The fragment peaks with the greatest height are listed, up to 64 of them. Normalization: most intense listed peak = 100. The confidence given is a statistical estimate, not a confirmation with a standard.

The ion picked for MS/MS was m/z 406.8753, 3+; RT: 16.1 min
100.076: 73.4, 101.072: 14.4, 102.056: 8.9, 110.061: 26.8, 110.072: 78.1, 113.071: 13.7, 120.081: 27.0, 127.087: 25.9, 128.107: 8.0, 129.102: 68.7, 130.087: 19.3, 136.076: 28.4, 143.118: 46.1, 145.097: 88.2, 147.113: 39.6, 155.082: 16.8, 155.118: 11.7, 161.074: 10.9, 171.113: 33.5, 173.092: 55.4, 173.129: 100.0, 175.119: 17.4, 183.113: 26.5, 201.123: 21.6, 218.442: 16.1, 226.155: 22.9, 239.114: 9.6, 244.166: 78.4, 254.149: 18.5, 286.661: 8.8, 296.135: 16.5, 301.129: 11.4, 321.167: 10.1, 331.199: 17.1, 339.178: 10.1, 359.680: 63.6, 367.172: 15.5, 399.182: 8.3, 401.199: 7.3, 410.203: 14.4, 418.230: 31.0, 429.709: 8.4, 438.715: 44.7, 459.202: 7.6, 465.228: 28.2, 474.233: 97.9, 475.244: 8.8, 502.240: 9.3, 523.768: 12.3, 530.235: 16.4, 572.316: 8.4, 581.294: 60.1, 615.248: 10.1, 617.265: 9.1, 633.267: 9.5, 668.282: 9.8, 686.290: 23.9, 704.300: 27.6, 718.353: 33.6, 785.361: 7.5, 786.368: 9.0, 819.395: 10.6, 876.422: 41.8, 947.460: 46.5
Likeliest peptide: ATVAGTHYSSPK [99%]
Molecular formula: C53H83N15O18 | Precursor error: +0.0 ppm | Matched intensity: 75% | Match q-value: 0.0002 | Observed mass: 1217.604 Da
Peak annotations: 110.072 H immonium; 129.102 y1-H2O; 130.087 y1-NH3; 136.076 Y immonium; 143.118 int VA-CO; 145.097 a2; 147.113 y1; 155.082 b2-H2O; 171.113 int VA; 173.092 b2; 173.129 int TV-CO; 183.113 int TV-H2O; 201.123 int TV; 226.155 y2-H2O; 239.114 int TH; 244.166 y2; 254.149 b3-H2O; 296.135 int GTH; 301.129 int HY; 331.199 y3; 359.680 y6++; 367.172 int AGTH; 401.199 b8++; 410.203 y7++; 418.230 y4; 429.709 y8-H2O++; 438.715 y8++; 459.202 int GTHY; 465.228 y9-H2O++; 474.233 y9++; 523.768 y10++; 581.294 y5; 718.353 y6; 819.395 y7; 876.422 y8; 947.460 y9

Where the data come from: Protease for the digest: trypsin. The mass spectrometer used for acquisition was Q Exactive.